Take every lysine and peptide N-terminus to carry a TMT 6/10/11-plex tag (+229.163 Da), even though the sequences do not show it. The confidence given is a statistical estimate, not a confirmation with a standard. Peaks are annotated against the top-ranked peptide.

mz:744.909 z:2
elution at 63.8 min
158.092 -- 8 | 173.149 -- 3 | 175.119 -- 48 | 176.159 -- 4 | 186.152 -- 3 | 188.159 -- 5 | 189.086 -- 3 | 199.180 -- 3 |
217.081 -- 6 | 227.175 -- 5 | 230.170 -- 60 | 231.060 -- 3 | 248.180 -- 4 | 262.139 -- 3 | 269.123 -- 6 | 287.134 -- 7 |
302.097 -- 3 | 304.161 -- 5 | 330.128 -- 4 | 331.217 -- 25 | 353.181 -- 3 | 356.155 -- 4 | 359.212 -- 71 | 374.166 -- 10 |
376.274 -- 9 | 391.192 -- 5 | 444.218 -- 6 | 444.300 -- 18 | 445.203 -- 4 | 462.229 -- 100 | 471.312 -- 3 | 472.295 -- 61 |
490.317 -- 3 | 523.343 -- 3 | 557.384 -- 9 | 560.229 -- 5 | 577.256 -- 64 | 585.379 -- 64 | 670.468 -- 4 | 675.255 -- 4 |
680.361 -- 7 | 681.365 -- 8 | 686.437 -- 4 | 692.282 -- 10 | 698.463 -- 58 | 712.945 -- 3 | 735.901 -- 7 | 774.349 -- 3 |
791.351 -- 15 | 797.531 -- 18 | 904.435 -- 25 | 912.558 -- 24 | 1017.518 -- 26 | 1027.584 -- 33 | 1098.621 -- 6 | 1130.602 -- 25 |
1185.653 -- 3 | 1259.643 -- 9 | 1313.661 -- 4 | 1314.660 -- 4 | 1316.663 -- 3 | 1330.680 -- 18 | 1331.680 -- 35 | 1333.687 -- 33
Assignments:
158.092,y1-NH3
175.119,y1
189.086,internal SE-CO
199.180,internal II-CO
217.081,internal SE
227.175,internal II
230.170,tag ion
231.060,internal DD
287.134,y2-NH3
302.097,internal DDA
304.161,y2
330.128,internal VDD
331.217,a1
359.212,b1
374.166,y3-NH3
391.192,y3
444.218,y4-H2O
444.300,a2
445.203,y4-NH3
462.229,y4
472.295,b2
557.384,a3
560.229,y5-NH3
577.256,y5
585.379,b3
670.468,a4
675.255,y6-NH3
692.282,y6
698.463,b4
735.901,precursor-H2O 2+
791.351,y7
797.531,b5
904.435,y8
912.558,b6
1017.518,y9
1027.584,b7
1098.621,b8
1130.602,y10
1185.653,b9
Peptide call: EIILVDDASER (prob. 0.99)
PTMs: only the fixed ones; Monoisotopic mass: 1487.8034 Da; Share of listed intensity explained: 82%; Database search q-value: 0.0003; Protein match: Polypeptide N-acetylgalactosaminyltransferase 5 (Pgant5, Q6WV17); Location: 221-231; Residues whose order the peaks leave open: none

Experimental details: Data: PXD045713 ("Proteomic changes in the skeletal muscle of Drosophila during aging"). The sample material stems from Drosophila melanogaster. Sample conditions: run type: fraction series; strain: w1118; material: thorax (skeletal muscle), male; mixed conditions: age 1 week and 8 weeks; fraction: 4. Proteins were proteolysed with trypsin. Spectra were acquired by HCD fragmentation; the instrument was Orbitrap Fusion.